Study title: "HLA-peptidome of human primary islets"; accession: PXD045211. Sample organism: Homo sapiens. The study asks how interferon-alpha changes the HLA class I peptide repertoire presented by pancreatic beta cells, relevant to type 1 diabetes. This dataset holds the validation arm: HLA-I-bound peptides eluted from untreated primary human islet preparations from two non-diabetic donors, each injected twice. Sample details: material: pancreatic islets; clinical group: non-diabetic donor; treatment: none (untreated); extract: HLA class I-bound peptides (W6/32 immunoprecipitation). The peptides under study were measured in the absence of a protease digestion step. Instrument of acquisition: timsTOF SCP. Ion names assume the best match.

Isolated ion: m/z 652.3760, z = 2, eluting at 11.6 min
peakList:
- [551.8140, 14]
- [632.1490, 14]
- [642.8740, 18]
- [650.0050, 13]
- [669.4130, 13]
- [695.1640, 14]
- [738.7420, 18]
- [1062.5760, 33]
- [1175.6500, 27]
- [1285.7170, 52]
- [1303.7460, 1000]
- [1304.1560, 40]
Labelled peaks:
1062.5760 y9
1175.6500 y10 +L
669.4130 b6
1303.7460 parent
Matches:
#1 KLLNEAKMTQK | 0.90
Chemical formula: C56H102N16O17S | Precursor error: +3.4 ppm | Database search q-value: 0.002 | Source protein: Laminin subunit alpha-3 (LAMA3, Q16787) | Residues: 2225-2235 | Organism: Homo sapiens